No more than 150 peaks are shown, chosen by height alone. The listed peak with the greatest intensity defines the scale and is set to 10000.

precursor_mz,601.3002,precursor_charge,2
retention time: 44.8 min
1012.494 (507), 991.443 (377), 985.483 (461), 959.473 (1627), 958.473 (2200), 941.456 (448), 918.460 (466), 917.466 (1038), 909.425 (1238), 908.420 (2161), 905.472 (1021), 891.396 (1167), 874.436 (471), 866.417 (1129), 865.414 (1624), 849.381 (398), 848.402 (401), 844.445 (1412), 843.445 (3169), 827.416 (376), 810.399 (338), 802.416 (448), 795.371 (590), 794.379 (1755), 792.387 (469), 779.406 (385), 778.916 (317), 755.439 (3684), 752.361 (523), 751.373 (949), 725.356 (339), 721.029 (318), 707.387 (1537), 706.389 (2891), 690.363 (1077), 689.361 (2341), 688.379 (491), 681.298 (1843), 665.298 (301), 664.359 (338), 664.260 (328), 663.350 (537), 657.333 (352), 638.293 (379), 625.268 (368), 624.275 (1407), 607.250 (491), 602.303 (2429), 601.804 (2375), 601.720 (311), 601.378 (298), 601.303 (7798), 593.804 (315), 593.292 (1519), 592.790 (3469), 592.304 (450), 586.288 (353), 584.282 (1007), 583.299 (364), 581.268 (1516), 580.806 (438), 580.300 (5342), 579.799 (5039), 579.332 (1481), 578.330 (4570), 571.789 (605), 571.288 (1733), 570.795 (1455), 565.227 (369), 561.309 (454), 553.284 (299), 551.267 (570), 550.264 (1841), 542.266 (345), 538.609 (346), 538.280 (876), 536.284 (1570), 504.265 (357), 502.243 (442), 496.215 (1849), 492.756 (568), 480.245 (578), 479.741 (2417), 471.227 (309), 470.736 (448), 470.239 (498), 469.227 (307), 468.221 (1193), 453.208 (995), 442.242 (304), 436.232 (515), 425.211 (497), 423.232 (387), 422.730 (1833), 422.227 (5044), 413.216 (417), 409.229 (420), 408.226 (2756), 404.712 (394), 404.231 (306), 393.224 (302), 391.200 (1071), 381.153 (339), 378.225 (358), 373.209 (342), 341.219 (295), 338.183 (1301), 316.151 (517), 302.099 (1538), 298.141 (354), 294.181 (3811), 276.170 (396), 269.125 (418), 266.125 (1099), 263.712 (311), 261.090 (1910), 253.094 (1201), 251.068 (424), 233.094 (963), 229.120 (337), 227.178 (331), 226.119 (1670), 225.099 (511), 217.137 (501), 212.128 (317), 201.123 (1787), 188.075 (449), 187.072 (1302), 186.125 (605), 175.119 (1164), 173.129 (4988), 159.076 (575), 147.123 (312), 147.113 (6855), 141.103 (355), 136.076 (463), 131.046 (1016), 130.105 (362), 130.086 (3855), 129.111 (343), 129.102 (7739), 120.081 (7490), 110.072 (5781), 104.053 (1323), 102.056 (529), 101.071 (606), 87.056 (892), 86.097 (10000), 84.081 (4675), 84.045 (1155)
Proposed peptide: [+43.0058]-SLDHQAVNFK
Conf.: firm
PTMs: carbamylation on the N-terminus | Formula: C52H80N16O17 | Calculated monoisotopic mass: 1200.5887 Da | Precursor mass error: -2.4 ppm | Matched intensity: 65% | Protein match: Paired amphipathic helix protein Sin3b (SIN3B, O75182) | Position in protein: 603-612 | Neutral mass: 1200.586 Da
Ion assignments: imm L/I = 86.10; p++ = 601.30; y1-H2O = 129.10; imm F = 120.08; y1 = 147.11; imm H = 110.07; y7++ = 422.23; imm K-NH3 = 84.08; y5 = 578.33; y1-NH3 = 130.09; y2 = 294.18; p-NH3++ = 592.79; y7 = 843.45; y6 = 706.39; y3 = 408.23; p++ 2nd isotope = 602.30; y8++ = 479.74; p++ isotope = 601.80; y6-NH3 = 689.36; y8 = 958.47; b8 = 908.42; b4 = 496.22; y7++ isotope = 422.73; internal LD-CO = 201.12; b7 = 794.38; b2-H2O = 226.12; y8 isotope = 959.47; y9++ = 536.28; y6 isotope = 707.39; p-NH3++ isotope = 593.29; y5 isotope = 579.33; y7 isotope = 844.45; b5 = 624.28; b8 isotope = 909.43; internal DH = 253.09; a4 = 468.22; b8-NH3 = 891.40; imm Q-NH3 = 84.05; internal HQ = 266.13; y6-NH3 isotope = 690.36; y3-NH3 = 391.20; b1 = 131.05; imm N = 87.06; imm Q = 101.07; y8++ isotope = 480.25; internal HQAV = 436.23; internal DH-CO = 225.10; b5-NH3 = 607.25; y5-NH3 = 561.31; p-H2O++ = 592.30; y8-NH3 = 941.46; y3 isotope = 409.23; internal QAVN = 413.22; y2-H2O = 276.17; y7++ 2nd isotope = 423.23; y1-H2O isotope = 130.11; internal DHQ = 381.15; internal LD = 229.12; y8-NH3++ = 471.23; a4 isotope = 469.23

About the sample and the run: The biological source of the sample is Homo sapiens. Proteins were digested with trypsin. The method of fragmentation was HCD.